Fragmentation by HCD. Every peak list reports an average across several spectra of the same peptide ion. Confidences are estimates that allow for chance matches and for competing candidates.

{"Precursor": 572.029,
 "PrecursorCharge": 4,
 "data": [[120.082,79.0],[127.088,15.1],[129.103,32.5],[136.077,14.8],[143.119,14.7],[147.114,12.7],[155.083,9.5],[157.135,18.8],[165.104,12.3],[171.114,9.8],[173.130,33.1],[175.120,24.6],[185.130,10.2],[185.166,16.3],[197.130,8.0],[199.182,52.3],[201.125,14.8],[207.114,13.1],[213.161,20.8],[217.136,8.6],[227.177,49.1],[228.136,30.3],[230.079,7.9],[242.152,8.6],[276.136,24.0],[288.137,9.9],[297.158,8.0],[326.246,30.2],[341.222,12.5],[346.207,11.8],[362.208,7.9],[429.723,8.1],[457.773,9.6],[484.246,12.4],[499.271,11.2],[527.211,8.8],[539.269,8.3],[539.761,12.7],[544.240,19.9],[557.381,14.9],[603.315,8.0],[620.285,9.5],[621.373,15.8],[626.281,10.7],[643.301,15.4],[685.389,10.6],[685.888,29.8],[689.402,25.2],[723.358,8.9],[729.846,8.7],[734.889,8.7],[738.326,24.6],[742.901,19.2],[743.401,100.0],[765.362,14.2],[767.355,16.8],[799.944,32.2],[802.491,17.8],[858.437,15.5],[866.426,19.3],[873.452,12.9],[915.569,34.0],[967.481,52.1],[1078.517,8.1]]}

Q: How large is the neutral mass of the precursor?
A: 2284.087 Da, found by subtracting 1.00728 from the m/z and multiplying the difference by 4.

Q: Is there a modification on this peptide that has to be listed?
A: Modifications to report: none.

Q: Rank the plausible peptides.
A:
#1 SLDNNVIASFEQPFSHHGGTK (prob. 0.99)

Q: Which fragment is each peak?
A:
| m/z | ion |
|---|---|
| 147.114 | y_1 |
| 362.208 | y_4 |
| 499.271 | y_5 |
| 723.358 | y_7 |
| 967.481 | y_9 |
| 484.246 | y_9^2+ |
| 729.846 | y_13^2+ |
| 765.362 | y_14^2+ |
| 201.125 | b_2 |
| 544.240 | b_5 |
| 129.103 | y_1-18 |
| 1078.517 | y_10-17 |
| 539.269 | y_10-18^2+ |
| 539.761 | y_10-17^2+ |
| 527.211 | b_5-17 |
| 626.281 | b_6-17 |
| 173.130 | a_2 |
| 120.082 | imm F |

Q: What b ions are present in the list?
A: b2 and b5.